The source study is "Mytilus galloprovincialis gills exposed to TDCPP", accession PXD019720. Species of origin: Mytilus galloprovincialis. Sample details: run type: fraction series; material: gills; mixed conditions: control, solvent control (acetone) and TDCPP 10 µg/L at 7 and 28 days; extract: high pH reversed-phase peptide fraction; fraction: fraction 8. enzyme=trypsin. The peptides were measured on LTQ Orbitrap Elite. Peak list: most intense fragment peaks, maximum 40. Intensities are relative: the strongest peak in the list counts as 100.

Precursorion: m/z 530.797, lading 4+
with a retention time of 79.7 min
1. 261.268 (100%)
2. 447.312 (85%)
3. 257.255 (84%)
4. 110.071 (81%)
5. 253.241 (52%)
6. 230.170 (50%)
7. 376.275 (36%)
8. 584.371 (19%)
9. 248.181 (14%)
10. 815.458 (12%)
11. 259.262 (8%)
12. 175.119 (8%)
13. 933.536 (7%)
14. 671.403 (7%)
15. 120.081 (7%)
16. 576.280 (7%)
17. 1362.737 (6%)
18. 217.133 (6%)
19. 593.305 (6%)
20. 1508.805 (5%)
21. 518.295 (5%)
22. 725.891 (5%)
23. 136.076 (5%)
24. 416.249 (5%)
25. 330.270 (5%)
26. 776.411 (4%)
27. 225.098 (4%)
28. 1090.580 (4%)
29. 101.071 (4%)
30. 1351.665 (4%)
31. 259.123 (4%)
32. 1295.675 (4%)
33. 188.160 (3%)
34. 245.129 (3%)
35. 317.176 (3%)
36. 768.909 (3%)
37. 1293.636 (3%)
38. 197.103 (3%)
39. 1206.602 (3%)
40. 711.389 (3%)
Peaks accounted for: {"376.275": "y(1)+ +K(tmt)", "447.312": "y(2)+ +A", "584.371": "y(3)+ +H", "671.403": "y(4)+ +S", "815.458": "y(6)+ +GS", "1090.580": "y(8)+ +FQ", "416.249": "b(1)+ +(tmt)-W", "576.280": "b(2)+ +C(cam)", "933.536": "b(3)+ +K(tmt)", "1362.737": "b(7)+", "768.909": "b(9)++ +SS", "197.103": "int. SH-CO", "217.133": "int. PF-CO", "225.098": "int. SH", "245.129": "int. PF", "518.295": "int. C(cam)K(tmt)", "101.071": "immonium Q", "110.071": "immonium H", "120.081": "immonium F", "230.170": "whole tag"}
Rank 1: (tmt)-WC(cam)K(tmt)PFQGSSHAK(tmt) 99%
Chemical formula: C88[13C]12H153N22[15N]3O23S
Calculated monoisotopic mass: 2119.1605 Da
Bonds covered: 10 of 11
Protein: Small ribosomal subunit protein uS12 (MGAL_10B005683, A0A8B6DVT2)
Organism: Mytilus galloprovincialis
Neutral mass: 2119.159 Da
Stretches of unproven order: F5-Q6